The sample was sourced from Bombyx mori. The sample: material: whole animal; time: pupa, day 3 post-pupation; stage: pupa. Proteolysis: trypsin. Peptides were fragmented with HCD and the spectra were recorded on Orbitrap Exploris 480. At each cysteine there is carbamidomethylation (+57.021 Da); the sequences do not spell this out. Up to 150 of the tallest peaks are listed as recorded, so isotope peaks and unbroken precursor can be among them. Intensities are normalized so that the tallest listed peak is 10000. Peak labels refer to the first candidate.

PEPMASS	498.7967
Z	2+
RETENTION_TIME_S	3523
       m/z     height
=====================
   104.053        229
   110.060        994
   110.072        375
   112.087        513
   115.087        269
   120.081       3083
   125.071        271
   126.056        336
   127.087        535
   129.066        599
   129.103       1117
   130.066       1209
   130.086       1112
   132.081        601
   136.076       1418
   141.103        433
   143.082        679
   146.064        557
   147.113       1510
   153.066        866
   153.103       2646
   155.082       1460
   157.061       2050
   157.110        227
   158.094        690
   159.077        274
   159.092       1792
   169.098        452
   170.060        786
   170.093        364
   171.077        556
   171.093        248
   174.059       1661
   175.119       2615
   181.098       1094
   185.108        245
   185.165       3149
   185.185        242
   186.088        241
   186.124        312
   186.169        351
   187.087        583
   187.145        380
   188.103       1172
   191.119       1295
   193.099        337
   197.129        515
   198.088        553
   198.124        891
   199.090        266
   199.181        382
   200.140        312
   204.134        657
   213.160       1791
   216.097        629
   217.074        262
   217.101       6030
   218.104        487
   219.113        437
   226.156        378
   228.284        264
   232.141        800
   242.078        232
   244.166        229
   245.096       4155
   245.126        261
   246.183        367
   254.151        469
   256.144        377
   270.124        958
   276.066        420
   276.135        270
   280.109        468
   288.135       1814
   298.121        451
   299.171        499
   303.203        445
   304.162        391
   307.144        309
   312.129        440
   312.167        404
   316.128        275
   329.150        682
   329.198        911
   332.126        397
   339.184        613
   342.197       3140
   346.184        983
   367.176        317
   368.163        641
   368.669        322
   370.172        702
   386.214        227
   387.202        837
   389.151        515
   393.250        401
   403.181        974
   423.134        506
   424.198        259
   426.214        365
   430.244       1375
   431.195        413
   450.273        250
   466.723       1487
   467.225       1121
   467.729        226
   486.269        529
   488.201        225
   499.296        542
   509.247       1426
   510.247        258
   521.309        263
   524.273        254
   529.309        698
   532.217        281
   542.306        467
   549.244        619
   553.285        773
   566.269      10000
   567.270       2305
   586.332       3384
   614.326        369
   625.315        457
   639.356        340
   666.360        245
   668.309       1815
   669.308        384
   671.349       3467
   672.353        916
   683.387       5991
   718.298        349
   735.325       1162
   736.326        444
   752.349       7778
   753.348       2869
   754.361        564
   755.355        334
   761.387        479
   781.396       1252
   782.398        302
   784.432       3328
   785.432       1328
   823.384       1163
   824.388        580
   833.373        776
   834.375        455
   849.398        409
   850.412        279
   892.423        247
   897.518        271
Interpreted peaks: 175.12: y1 +R, 387.20: y3 +PD, 486.27: y4 +V, 614.33: y5 +Q, 671.35: y6 +G, 784.43: y7 +I, 897.52: y8 +L, 213.16: b2 +VL, 157.11: y1-H2O, 158.09: y1-NH3, 370.17: y3-NH3, 185.17: a2, 112.09: imm R-NH3, 672.35: y6 isotope, 785.43: y7 isotope
Ranked matches:
1. VLIGQVPDR, probable, 90%
Mods: none
Molecular formula: C44H77N13O13
Calculated monoisotopic mass: 995.5764 Da
Mass error: +2.5 ppm
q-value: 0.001
Protein: Protein FAM98A (A0A8R2R9G0)
Species: Bombyx mori
Looks chimeric with: NTIDCFVK/2 at m/z 498.75, with 147.11: y1, 216.10: b2, 246.18: y2, 393.25: y3, 553.29: y4, 668.31: y5, 781.40: y6